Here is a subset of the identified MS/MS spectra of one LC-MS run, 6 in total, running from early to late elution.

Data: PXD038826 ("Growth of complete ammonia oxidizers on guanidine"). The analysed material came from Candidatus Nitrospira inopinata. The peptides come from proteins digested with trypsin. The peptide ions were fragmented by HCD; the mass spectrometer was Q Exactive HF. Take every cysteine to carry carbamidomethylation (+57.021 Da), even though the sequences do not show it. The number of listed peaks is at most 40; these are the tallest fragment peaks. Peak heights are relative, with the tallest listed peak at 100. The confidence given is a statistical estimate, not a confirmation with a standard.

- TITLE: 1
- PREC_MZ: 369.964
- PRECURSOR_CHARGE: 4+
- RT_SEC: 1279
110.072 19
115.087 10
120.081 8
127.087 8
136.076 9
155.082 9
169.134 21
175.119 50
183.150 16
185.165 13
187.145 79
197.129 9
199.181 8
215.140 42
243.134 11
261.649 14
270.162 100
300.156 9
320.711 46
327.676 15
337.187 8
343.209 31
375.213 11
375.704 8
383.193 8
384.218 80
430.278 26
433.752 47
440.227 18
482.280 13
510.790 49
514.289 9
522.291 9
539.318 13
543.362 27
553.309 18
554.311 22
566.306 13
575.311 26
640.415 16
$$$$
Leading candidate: TLIEGPVLDHARR [near certain]
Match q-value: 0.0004
Protein match: Acetylornithine aminotransferase (argD, A0A0S4KP51)
Order taken from the database: T1-L2, H10-R12
Assigned peaks:
m/z 175.12: y1
m/z 539.32: y4
m/z 270.16: y4^2+
m/z 327.68: y5^2+
m/z 384.22: y6^2+
m/z 433.75: y7^2+
m/z 482.28: y8^2+
m/z 510.79: y9^2+
m/z 575.31: y10^2+
m/z 215.14: b2
m/z 514.29: b5
m/z 522.29: y4-NH3
m/z 261.65: y4-NH3^2+
m/z 375.21: y6-H2O^2+
m/z 375.70: y6-NH3^2+
m/z 566.31: y10-H2O^2+
m/z 197.13: b2-H2O
m/z 187.15: a2
m/z 127.09: internal GP-CO
m/z 155.08: internal GP
m/z 243.13: internal IE
m/z 300.16: internal IEG
m/z 383.19: internal EGPV
m/z 110.07: immonium H

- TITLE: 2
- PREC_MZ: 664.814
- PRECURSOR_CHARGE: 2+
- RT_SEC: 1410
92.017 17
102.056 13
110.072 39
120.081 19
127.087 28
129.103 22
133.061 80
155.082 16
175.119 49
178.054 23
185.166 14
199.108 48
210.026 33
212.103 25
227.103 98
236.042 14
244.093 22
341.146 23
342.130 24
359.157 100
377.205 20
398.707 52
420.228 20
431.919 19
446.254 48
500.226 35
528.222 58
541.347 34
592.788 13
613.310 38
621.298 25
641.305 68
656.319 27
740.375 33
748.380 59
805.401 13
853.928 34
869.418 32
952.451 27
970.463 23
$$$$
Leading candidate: FENHIVETPEN [near certain]
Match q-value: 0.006
Protein match: Uncharacterized protein (NITINOP_1997, A0A0S4KUH3)
Order taken from the database: F1-H4, P9-E10
Assigned peaks:
m/z 133.06: y1
m/z 359.16: y3
m/z 528.22: b4
m/z 641.31: b5
m/z 740.38: b6
m/z 869.42: b7
m/z 970.46: b8
m/z 244.09: y2-H2O
m/z 341.15: y3-H2O
m/z 342.13: y3-NH3
m/z 952.45: b8-H2O
m/z 500.23: a4
m/z 613.31: a5
m/z 102.06: immonium E
m/z 110.07: immonium H
m/z 120.08: immonium F

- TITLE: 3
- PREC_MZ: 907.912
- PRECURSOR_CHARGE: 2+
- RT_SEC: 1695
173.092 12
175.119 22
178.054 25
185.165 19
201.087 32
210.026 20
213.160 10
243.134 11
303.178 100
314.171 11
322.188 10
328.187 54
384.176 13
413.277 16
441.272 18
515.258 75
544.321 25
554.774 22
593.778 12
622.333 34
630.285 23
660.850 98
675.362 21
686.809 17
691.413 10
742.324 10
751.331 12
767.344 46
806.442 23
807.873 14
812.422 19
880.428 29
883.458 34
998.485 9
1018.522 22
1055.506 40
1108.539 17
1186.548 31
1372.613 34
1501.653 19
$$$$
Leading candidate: AEIEGEMGDAHMGLQAR [near certain]
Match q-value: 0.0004
Protein match: Protein RecA (recA, A0A0S4KYC5)
Order taken from the database: A1-E2, G5-E6, G13-A16
Assigned peaks:
m/z 175.12: y1
m/z 544.32: y5
m/z 675.36: y6
m/z 812.42: y7
m/z 883.46: y8
m/z 998.49: y9
m/z 1055.51: y10
m/z 1186.55: y11
m/z 593.78: y11^2+
m/z 1372.61: y13
m/z 686.81: y13^2+
m/z 1501.65: y14
m/z 751.33: y14^2+
m/z 807.87: y15^2+
m/z 201.09: b2
m/z 314.17: b3
m/z 742.32: y14-H2O^2+
m/z 173.09: a2

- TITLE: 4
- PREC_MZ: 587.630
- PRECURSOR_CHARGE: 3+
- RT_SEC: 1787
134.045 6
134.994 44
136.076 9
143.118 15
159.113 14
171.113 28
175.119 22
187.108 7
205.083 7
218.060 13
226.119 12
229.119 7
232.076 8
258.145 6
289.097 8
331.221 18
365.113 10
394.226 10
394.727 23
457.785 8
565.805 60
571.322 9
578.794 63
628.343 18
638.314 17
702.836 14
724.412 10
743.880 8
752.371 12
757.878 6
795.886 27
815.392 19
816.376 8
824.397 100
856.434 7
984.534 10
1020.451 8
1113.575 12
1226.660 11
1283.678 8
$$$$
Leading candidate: IGSVEVRPMKELGCAD [near certain]
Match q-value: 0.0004
Protein match: YCII-related domain-containing protein (NITINOP_1533, A0A0S4KPZ8)
Order taken from the database: V6-R7, P8-E11, L12-G13
Assigned peaks:
m/z 134.05: y1
m/z 205.08: y2
m/z 365.11: y3
m/z 1020.45: y9
m/z 638.31: y11^2+
m/z 702.84: y12^2+
m/z 752.37: y13^2+
m/z 795.89: y14^2+
m/z 824.40: y15^2+
m/z 171.11: b2
m/z 258.15: b3
m/z 1226.66: b11
m/z 815.39: y15-H2O^2+
m/z 143.12: a2
m/z 159.11: internal SV-CO
m/z 187.11: internal SV
m/z 218.06: internal GC
m/z 229.12: internal VE
m/z 232.08: internal CA
m/z 289.10: internal GCA

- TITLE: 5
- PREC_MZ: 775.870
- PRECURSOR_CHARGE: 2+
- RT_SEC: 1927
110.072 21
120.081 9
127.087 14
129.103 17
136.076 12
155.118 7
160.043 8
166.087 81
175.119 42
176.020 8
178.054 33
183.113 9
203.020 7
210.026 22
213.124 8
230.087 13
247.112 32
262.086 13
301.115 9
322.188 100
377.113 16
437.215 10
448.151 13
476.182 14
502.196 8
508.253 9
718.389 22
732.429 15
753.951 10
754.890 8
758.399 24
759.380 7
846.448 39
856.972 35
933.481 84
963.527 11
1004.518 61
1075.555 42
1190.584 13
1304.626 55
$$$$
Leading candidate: VM[Oxidation]NDAASAGPIADFR [near certain]
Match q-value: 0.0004
Protein match: PEP-CTERM protein-sorting domain-containing protein (NITINOP_3193, A0A0S4KVL6)
Order taken from the database: V1-M2, A8-G9, P10-I11
Assigned peaks:
m/z 175.12: y1
m/z 322.19: y2
m/z 437.22: y3
m/z 508.25: y4
m/z 718.39: y6
m/z 846.45: y8
m/z 933.48: y9
m/z 1004.52: y10
m/z 1075.56: y11
m/z 1190.58: y12
m/z 1304.63: y13
m/z 247.11: b2
m/z 476.18: b4
m/z 183.11: b2-CH4SO
m/z 262.09: internal M[Oxidation]N
m/z 301.12: internal NDA
m/z 377.11: internal M[Oxidation]ND
m/z 448.15: internal M[Oxidation]NDA
m/z 120.08: immonium F

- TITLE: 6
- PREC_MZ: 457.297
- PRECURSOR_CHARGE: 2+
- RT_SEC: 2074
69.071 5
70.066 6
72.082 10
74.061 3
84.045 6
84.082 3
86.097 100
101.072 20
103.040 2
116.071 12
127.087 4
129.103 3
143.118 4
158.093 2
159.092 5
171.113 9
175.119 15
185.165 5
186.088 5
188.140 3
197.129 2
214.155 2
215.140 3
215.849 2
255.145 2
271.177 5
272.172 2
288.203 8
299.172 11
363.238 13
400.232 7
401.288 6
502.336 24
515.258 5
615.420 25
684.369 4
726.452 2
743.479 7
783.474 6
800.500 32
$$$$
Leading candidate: IGQLTLLR [near certain]
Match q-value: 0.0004
Protein match: Chlorite dismutase (NITINOP_1797, A0A0S4KWI9)
Order taken from the database: none
Assigned peaks:
m/z 175.12: y1
m/z 288.20: y2
m/z 401.29: y3
m/z 502.34: y4
m/z 615.42: y5
m/z 743.48: y6
m/z 800.50: y7
m/z 171.11: b2
m/z 299.17: b3
m/z 158.09: y1-NH3
m/z 726.45: y6-NH3
m/z 363.24: y6-H2O^2+
m/z 783.47: y7-NH3
m/z 143.12: a2
m/z 271.18: a3
m/z 186.09: internal GQ
m/z 197.13: internal LT-H2O
m/z 215.14: internal LT
m/z 74.06: immonium T
m/z 84.05: immonium Q-NH3
m/z 86.10: immonium L/I
m/z 101.07: immonium Q